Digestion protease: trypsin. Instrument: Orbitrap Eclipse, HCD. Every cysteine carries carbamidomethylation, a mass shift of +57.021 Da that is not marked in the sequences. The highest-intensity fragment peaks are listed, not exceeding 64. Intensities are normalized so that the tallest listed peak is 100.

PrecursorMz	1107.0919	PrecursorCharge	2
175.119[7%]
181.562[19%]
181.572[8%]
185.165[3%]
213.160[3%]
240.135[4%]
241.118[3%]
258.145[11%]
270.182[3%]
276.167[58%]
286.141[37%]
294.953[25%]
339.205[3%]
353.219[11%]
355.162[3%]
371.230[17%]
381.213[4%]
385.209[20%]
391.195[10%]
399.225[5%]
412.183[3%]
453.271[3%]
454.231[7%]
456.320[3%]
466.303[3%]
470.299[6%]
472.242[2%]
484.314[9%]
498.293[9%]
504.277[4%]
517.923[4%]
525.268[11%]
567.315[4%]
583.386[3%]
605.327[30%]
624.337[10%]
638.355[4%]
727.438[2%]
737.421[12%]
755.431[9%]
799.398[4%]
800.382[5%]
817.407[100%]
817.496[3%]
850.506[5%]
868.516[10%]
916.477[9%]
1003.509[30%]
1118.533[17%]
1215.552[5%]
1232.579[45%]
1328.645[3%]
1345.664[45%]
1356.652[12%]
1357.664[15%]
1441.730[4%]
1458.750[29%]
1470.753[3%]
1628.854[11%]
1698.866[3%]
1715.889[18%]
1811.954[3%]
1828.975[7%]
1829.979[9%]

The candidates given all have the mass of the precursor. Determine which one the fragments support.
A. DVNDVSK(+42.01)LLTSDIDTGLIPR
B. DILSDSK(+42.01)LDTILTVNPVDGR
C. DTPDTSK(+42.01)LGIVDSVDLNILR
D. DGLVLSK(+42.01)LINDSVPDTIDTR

Option D: DGLVLSK(+42.01)LINDSVPDTIDTR. Match counts for b and y ions: 2 for A, 1 for B, 3 for C and 20 for D.

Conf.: 0.99
Identified fragments:
* 175.119 = y1
* 185.165 = int. LV-CO
* 213.160 = int. LV
* 258.145 = a3
* 270.182 = int. GLV
* 276.167 = y2
* 286.141 = b3
* 353.219 = int. LSK(+42.01)-H2O
* 371.230 = int. LSK(+42.01)
* 385.209 = b4
* 391.195 = y3
* 470.299 = a5
* 484.314 = int. LSK(+42.01)L
* 498.293 = b5
* 504.277 = y4
* 567.315 = b6-H2O
* 605.327 = y5
* 727.438 = a7
* 737.421 = b7-H2O
* 755.431 = b7
* 799.398 = y7-H2O
* 800.382 = y7-NH3
* 817.407 = y7
* 850.506 = b8-H2O
* 868.516 = b8
* 916.477 = y8
* 1003.509 = y9
* 1118.533 = y10
* 1215.552 = y11-NH3
* 1232.579 = y11
* 1328.645 = y12-NH3
* 1345.664 = y12
* 1441.730 = y13-NH3
* 1458.750 = y13
* 1628.854 = y14
* 1698.866 = y15-NH3
* 1715.889 = y15
* 1811.954 = y16-NH3
* 1828.975 = y16
* 1829.979 = y16+i